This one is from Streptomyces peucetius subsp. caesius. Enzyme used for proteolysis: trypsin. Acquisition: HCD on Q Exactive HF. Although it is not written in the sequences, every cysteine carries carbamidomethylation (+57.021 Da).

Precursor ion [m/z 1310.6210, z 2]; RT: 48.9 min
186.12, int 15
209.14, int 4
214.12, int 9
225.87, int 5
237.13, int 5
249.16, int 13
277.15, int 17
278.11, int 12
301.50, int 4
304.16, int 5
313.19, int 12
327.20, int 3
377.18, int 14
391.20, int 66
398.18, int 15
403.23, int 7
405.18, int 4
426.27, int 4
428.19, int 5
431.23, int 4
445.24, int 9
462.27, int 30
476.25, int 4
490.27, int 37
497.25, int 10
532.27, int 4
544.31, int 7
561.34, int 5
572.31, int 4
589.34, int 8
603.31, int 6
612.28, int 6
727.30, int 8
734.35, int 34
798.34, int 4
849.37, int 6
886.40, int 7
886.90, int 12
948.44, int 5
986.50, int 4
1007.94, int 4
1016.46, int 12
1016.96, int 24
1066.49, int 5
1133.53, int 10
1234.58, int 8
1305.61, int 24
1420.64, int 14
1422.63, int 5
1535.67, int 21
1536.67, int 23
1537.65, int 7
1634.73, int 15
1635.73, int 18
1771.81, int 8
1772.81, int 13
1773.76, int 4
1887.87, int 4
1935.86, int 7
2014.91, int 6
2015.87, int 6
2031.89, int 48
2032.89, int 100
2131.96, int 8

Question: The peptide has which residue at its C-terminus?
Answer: Arginine (R)

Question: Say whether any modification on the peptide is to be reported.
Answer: No, there is none to report.

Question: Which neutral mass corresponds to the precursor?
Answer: 2619.227 Da, obtained as 2 × (m/z − 1.00728).

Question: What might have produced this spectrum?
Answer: LYNVVPYHVDDATGQVDMAEVER 99%

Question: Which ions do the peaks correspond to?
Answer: 186.12 is internal NV-CO; 209.14 is internal HV-CO; 214.12 is internal NV; 237.13 is internal HV; 249.16 is a2; 277.15 is b2; 278.11 is internal YN; 304.16 is y2; 313.19 is internal NVV; 377.18 is internal YNV; 391.20 is b3; 398.18 is internal PYH; 403.23 is y3; 462.27 is a4; 476.25 is internal YNVV; 490.27 is b4; 497.25 is internal VPYH; 532.27 is y4; 561.34 is a5; 572.31 is b5-NH3; 589.34 is b5; 603.31 is y5; 612.28 is internal PYHVD; 727.30 is internal PYHVDD; 734.35 is y6; 849.37 is y7; 886.40 is y16 2+; 886.90 is y16 2+ iso1; 948.44 is y8; 986.50 is b8; 1007.94 is y18-NH3 2+; 1016.46 is y18 2+; 1016.96 is y18 2+ iso1; 1133.53 is y10; 1234.58 is y11; 1305.61 is y12; 1420.64 is y13; 1535.67 is y14; 1536.67 is y14 iso1; 1634.73 is y15; 1635.73 is y15 iso1; 1771.81 is y16; 1772.81 is y16 iso1; 2031.89 is y18; 2032.89 is y18 iso1

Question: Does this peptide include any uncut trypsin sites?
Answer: It has none.

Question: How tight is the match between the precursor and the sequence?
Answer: A theoretical m/z of 1310.6210 puts the error at 0.0 ppm.

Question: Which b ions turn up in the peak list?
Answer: b2, b3, b4, b5 and b8.